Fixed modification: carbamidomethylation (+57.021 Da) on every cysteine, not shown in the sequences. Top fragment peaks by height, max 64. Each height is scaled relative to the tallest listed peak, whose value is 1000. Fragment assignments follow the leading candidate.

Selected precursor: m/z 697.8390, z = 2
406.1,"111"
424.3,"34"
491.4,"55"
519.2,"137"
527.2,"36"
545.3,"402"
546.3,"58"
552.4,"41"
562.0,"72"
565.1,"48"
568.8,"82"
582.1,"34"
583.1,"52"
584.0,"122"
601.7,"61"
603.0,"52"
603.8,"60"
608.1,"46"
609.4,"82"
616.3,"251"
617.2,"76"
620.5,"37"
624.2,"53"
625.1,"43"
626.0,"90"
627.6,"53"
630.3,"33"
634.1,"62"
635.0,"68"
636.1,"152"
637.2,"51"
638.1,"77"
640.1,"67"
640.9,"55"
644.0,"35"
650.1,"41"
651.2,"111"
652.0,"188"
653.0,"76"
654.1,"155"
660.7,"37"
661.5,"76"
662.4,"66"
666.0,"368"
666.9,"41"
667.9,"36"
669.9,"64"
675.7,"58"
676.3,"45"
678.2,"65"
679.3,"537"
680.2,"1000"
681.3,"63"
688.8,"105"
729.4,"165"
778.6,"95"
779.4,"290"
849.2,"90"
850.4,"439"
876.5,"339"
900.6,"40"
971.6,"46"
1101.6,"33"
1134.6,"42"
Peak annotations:
y5 545.3
y6 616.3
y7 729.4
y8 876.5
y10++ 568.8
b3 406.1
b4 519.2
b6 779.4
b7 850.4
p-H2O++ 688.8
y5 13C 546.3
y6 13C 617.2
Proposed peptide: [Gln->pyro-Glu]-QM[Oxidation]FIM[Oxidation]LAPTAEK, confident
Modified residues: cyclisation to pyroglutamate on the N-terminus, oxidation on M2 and oxidation on M5
Monoisotopic mass: 1393.6622 Da
Protein match: Translation initiation factor IF-3 (infC, P65139)
Location: 164-175
Residues the ladder does not order: Q1-M2, P8-K12

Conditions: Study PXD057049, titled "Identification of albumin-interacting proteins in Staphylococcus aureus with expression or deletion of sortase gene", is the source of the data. Sample origin: Staphylococcus aureus. Experimental condition: genotype: srtA deletion; treatment: albumin bait; extract: albumin pull-down. Peptides were produced with trypsin as the protease. MS/MS on LTQ Orbitrap Elite, fragmentation by CID. Fragments were measured at unit resolution, so match them within 0.5 m/z.